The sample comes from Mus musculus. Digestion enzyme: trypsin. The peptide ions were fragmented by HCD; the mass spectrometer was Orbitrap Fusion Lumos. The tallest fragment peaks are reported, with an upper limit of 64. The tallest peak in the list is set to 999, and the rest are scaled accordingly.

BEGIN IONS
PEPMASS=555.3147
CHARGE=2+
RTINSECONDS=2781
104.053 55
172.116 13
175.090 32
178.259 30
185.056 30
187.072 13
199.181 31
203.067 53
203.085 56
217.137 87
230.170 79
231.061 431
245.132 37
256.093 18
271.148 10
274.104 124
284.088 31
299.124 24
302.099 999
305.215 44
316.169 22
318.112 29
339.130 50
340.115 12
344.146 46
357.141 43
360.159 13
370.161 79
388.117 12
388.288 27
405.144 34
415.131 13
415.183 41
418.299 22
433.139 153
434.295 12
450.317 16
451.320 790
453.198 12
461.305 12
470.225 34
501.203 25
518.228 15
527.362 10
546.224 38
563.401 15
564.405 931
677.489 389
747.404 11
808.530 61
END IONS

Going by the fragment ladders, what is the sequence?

The 2+ precursor at m/z 555.3147 corresponds to a neutral mass of 1108.615 Da.

y ladder (C-terminus first), start = water + proton (19.018):
y1 451.320: +432.302 = K(+304.21)
y2 564.405: +113.085 = L/I
y3 677.489: +113.084 = L/I
y4 808.530: +131.041 = M
Remainder from the last y ion to MH+: 301.09 = a gap that may be D + W (this step gives no order)

b series, N-terminal end first, starting from the mass of a proton (1.007):
b2 231.061: +230.054 = perhaps D + D
b3 302.099: +71.038 = A
b4 433.139: +131.040 = M
b5 546.224: +113.085 = L/I
From the final b ion to the whole peptide (MH+ minus water): 545.39 = a gap that may be K(+304.21) + L/I (this step gives no order)

What the steps support is [230.054 Da]AMLLK[+304.2071]; they leave the rest open. Each L may be isoleucine.

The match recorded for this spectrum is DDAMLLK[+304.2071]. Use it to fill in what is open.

DD weighs 230.054, for the gap of 230.054.
The peptide's calculated mass is 1108.612 Da.

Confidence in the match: 0.95
Peak annotations:
b3: 302.099
y2: 564.405
y1: 451.320
b2: 231.061
y3: 677.489
b4: 433.139
a3: 274.104
int. ML-CO: 217.137
y4: 808.530
int. AM: 203.085
immonium M: 104.053
a2: 203.067
intact tag: 305.215
b5: 546.224
int. ML: 245.132
a4: 405.144
int. AM-CO: 175.090
b3-H2O: 284.088
int. DAM: 318.112
int. AML: 316.169
a5: 518.228
b4-H2O: 415.131
int. DA: 187.072
y1-NH3: 434.295